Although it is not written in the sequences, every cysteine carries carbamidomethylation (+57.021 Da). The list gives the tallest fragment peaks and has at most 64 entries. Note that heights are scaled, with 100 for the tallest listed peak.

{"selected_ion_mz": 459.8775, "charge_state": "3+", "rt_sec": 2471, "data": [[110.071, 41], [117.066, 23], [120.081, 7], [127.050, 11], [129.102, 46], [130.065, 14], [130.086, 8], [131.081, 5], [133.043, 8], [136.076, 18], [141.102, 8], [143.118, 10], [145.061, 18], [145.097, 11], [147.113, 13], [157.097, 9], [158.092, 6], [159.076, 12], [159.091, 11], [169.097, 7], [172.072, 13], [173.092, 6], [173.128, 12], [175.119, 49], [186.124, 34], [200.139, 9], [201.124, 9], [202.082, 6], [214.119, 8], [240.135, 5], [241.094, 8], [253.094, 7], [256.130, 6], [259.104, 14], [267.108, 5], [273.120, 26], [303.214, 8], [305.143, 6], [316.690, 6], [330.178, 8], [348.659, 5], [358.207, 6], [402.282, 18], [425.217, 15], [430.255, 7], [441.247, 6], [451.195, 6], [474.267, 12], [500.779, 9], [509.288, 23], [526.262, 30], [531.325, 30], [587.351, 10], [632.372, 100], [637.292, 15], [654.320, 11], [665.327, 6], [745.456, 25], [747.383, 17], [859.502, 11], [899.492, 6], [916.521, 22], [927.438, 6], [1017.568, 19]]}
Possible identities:
- SPEHSWQTSYR (firm)
Calculated monoisotopic mass: 1376.6109 Da
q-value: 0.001
Matched peaks: {"175.119": "y1", "110.071": "H immonium", "526.262": "y4", "136.076": "Y immonium", "425.217": "y3", "637.292": "y5-NH3", "159.091": "W immonium", "654.320": "y5", "157.097": "a2", "451.195": "b4", "927.438": "y7", "158.092": "y1-NH3"}

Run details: Proteins were proteolysed with trypsin. Spectra were recorded on Orbitrap Exploris 480 using HCD fragmentation.